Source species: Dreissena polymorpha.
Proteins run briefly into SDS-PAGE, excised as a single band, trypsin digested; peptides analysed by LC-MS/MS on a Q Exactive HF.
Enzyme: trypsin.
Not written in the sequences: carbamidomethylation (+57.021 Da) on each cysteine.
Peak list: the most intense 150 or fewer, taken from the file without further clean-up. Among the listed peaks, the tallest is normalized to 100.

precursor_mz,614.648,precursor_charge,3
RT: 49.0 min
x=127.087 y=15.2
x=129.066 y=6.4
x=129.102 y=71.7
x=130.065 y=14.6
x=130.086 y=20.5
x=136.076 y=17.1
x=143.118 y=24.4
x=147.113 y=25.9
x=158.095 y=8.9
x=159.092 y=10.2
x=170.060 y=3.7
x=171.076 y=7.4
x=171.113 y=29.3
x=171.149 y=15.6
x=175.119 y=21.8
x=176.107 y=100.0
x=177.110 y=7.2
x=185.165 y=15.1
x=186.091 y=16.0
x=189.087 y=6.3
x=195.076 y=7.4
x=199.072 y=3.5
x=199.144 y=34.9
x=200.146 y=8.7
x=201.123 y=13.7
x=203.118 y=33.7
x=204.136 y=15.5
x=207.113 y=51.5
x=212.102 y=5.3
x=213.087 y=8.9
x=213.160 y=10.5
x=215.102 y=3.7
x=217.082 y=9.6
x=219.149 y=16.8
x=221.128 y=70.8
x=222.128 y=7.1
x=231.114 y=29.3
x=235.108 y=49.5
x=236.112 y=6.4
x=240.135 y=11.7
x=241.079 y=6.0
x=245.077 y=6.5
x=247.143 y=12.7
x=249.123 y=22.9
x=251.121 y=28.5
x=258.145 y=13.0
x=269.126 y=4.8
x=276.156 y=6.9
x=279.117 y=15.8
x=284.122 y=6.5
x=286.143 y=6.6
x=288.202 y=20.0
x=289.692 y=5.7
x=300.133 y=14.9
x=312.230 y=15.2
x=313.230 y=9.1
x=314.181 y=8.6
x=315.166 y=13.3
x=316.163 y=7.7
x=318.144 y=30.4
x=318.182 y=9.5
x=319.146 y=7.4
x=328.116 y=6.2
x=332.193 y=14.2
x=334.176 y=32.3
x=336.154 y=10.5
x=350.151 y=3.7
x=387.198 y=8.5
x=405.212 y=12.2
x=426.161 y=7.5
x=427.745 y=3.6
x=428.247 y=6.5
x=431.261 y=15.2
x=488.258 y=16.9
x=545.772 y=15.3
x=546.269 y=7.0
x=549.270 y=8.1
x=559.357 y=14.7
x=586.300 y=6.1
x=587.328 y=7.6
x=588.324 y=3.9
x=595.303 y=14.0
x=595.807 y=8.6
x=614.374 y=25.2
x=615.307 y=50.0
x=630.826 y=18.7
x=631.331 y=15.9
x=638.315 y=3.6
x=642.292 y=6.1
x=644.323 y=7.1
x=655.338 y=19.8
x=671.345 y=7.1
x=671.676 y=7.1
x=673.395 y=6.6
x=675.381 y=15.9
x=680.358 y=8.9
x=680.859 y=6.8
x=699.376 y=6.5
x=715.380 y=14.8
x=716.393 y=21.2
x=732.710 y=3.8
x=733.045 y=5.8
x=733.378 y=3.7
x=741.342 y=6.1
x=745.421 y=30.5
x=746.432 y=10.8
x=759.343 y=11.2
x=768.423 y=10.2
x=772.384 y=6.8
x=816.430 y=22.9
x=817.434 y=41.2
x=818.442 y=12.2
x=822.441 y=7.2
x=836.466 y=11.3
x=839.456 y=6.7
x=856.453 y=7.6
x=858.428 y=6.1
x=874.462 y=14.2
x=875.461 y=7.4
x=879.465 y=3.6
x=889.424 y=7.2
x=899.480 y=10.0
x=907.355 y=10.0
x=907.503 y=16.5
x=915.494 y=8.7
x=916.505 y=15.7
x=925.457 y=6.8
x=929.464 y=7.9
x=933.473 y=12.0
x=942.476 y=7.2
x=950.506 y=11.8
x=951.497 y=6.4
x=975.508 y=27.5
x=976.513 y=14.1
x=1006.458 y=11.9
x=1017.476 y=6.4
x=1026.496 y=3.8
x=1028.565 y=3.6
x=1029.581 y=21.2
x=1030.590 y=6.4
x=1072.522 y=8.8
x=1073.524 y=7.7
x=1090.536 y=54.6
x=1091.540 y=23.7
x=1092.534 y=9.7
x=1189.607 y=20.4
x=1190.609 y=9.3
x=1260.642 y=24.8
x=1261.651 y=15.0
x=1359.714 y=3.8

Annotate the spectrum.
129.102 (y1-H2O), 221.128 (a2), 1090.536 (y10), 334.176 (int(SFV)), 745.421 (y7), 318.144 (b3-H2O), 231.114 (b2-H2O), 975.508 (y9), 147.113 (y1), 1260.642 (y12), 1091.540 (y10 isotope), 249.123 (b2), 130.086 (y1-NH3), 1189.607 (y11), 630.826 (y12(2+)), 488.258 (y9(2+)), 631.331 (y12(2+) isotope), 204.136 (y2), 545.772 (y10(2+)), 431.261 (y4), 1261.651 (y12 isotope), 559.357 (y5), 874.462 (y8), 332.193 (y3), 976.513 (y9 isotope), 595.303 (y11(2+)), 315.166 (y3-NH3), 405.212 (int(SFVA)), 336.154 (b3), 1092.534 (y10 2nd isotope), 318.182 (int(FVA)), 1190.609 (y11 isotope), 680.358 (y13(2+)), 1072.522 (y10-H2O), 595.807 (y11(2+) isotope), 314.181 (y3-H2O), 1073.524 (y10-H2O isotope), 316.163 (int(SFV-H2O)), 856.453 (y8-H2O), 319.146 (b3-H2O isotope), 875.461 (y8 isotope), 546.269 (y10(2+) isotope), 680.859 (y13(2+) isotope), 586.300 (y11-H2O(2+)), 1359.714 (y13)

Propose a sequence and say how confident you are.
FTSFVAVDTEGEKVQGK (99%)
Probable co-eluting peptide: VVLVTGAGQGLGR [z=2] - 175.119 (y1), 199.144 (b2), 312.230 (b3), 587.328 (y6), 715.380 (y8), 816.430 (y9), 915.494 (y10)